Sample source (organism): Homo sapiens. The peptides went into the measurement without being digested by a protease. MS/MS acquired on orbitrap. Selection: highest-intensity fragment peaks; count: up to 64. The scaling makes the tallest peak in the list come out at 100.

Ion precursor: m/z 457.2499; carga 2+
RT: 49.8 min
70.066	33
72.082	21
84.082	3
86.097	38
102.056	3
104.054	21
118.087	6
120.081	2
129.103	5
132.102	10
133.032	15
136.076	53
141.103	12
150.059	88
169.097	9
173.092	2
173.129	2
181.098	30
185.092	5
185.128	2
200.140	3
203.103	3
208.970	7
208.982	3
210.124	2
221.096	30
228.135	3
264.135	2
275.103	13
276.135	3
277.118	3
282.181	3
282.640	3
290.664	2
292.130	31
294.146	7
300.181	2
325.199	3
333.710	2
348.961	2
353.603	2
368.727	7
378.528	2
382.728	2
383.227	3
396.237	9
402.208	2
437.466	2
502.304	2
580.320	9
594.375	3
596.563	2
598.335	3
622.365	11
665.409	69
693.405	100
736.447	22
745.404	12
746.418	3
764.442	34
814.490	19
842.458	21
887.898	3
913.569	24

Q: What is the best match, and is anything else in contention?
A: APARPSLAM - good, 90%

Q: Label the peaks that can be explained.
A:
m/z 70.066: Imm-P
m/z 86.097: Imm-L/I
m/z 104.054: Imm-M
m/z 141.103: a2
m/z 150.059: y1
m/z 169.097: b2
m/z 185.092: internal PS
m/z 185.128: internal LA
m/z 221.096: y2
m/z 290.664: b6++
m/z 325.199: internal PAR
m/z 382.728: b8++
m/z 396.237: b4
m/z 580.320: b6
m/z 622.365: internal PARPSL
m/z 665.409: a7
m/z 693.405: b7
m/z 736.447: a8
m/z 745.404: y7
m/z 764.442: b8
m/z 842.458: y8

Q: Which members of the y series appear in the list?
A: y1, y2, y7 and y8.

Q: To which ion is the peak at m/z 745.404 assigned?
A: You are looking at y7 at m/z 745.404, which corresponds to the last 7 residues (ARPSLAM), charge 1+.

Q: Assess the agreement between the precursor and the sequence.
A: By calculation the m/z is 457.2498, which means an error of +0.1 ppm.

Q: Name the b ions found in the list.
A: b2, b4, b6, b7 and b8.